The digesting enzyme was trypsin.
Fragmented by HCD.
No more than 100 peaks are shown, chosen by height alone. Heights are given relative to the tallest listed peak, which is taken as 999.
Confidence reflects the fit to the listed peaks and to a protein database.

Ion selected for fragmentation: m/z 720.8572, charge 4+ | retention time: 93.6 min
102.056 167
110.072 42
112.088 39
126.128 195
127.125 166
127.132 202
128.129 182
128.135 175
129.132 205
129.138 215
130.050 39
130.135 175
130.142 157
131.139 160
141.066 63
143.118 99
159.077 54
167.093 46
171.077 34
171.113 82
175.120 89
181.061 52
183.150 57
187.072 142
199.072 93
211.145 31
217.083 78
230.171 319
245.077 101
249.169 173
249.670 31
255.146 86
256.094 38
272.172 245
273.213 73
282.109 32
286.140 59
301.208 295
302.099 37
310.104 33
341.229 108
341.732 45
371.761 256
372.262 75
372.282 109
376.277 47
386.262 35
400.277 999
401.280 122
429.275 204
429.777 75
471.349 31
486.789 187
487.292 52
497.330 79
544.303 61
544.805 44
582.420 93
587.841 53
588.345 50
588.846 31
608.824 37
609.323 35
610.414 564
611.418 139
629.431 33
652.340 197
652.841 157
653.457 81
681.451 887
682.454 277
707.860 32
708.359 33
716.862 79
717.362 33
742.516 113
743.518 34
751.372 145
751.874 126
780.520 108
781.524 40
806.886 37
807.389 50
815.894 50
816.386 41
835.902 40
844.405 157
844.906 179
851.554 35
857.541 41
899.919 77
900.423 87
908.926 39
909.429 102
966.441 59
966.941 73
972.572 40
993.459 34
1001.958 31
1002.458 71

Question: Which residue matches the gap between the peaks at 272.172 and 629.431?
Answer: Gap of 357.259 observed, consistent with residue mass 357.258 for lysine (K) with a TMT 6/10/11-plex tag.

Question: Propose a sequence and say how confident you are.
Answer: [+229.1629]-AVPIAVADEGES[+79.9663]ESEDDDLK[+229.1629]PR
Probability correct: 99%
Next best: nothing close

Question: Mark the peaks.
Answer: y1 at 175.12; y2 at 272.17; y3 at 629.43; y4 at 742.52; y4^2+ at 371.76; y5 at 857.54; y5^2+ at 429.28; y6 at 972.57; y6^2+ at 486.79; y7^2+ at 544.30; y8^2+ at 608.82; y9^2+ at 652.34; y10^2+ at 716.86; b1 at 301.21; b2 at 400.28; b3 at 497.33; b4 at 610.41; b5 at 681.45; b6 at 780.52; b7 at 851.55; y2-17 at 255.15; y3-18 at 611.42; y10-18^2+ at 707.86; y11-98^2+ at 751.37; y12-98^2+ at 815.89; y13-98^2+ at 844.41; y14-98^2+ at 908.93; y15-98^2+ at 966.44; y16-98^2+ at 1001.96; a1 at 273.21; a2 at 372.28; a4 at 582.42; a5 at 653.46; int AV-28 at 143.12; int AD-28 at 159.08; int AV at 171.11; int PI-28 at 183.15; int AD at 187.07; int ES-18 at 199.07; int PI at 211.15; int ES at 217.08; int DE at 245.08; int VAD at 286.14; int DEG at 302.10; int LK[+229.1629] at 471.35; E immonium at 102.06; R-17 immonium at 112.09; intact tag at 230.17; reporter ion at 126.13; reporter ion at 127.13; reporter ion at 127.13; reporter ion at 128.13; reporter ion at 128.14; reporter ion at 129.13; reporter ion at 129.14; reporter ion at 130.14; reporter ion at 130.14; reporter ion at 131.14; y4^2+ isotope at 372.26; b2 isotope at 401.28; y5^2+ isotope at 429.78; y6^2+ isotope at 487.29; y7^2+ isotope at 544.81; y8^2+ isotope at 609.32; y9^2+ isotope at 652.84; b5 isotope at 682.45; y10-18^2+ isotope at 708.36; y10^2+ isotope at 717.36; y4 isotope at 743.52; y11-98^2+ isotope at 751.87; b6 isotope at 781.52; y13-98^2+ isotope at 844.91; y15-98^2+ isotope at 966.94; y16-98^2+ isotope at 1002.46

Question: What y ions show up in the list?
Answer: y1, y2, y3, y4, y5, y6, y7, y8, y9 and y10.

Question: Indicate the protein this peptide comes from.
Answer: Ubiquitin carboxyl-terminal hydrolase 20 (Usp20, Q8C6M1), residues 121 to 142.